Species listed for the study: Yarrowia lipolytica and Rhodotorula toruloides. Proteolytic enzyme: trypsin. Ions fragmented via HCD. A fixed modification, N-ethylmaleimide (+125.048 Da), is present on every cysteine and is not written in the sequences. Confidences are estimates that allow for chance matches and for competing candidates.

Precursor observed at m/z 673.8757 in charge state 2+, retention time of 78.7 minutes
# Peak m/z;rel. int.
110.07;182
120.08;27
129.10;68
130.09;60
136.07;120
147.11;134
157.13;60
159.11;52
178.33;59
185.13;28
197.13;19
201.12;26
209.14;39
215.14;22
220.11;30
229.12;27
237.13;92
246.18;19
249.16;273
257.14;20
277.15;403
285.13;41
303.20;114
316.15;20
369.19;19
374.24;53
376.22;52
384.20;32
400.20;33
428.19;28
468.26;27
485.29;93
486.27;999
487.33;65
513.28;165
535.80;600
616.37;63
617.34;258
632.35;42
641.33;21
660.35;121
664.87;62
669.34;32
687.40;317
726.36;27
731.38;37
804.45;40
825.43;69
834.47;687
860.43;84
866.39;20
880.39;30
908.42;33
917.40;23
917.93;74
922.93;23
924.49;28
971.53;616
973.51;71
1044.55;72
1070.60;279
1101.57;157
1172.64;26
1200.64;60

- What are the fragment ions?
  110.07 -> imm. H, 120.08 -> imm. F, 129.10 -> y1-H2O, 130.09 -> y1-NH3, 136.07 -> imm. Y, 147.11 -> y1, 157.13 -> int LA-CO, 185.13 -> int LA, 209.14 -> int VH-CO, 237.13 -> int VH, 246.18 -> y2, 249.16 -> a2, 257.14 -> int HF-CO, 277.15 -> b2, 285.13 -> int HF, 303.20 -> y3, 374.24 -> y4, 376.22 -> b3, 384.20 -> int VHF, 400.20 -> int YVH, 485.29 -> a4, 486.27 -> y9²⁺, 487.33 -> y5, 513.28 -> b4, 535.80 -> y10²⁺, 616.37 -> y6, 617.34 -> y11²⁺, 632.35 -> a5, 660.35 -> b5, 664.87 -> p-H2O²⁺, 687.40 -> y7, 731.38 -> b6, 834.47 -> y8, 860.43 -> b7, 971.53 -> y9, 973.51 -> b8, 1044.55 -> b9, 1070.60 -> y10, 1101.57 -> b10, 1200.64 -> b11

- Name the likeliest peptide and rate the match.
  LYVHFAELAGVK (almost certain)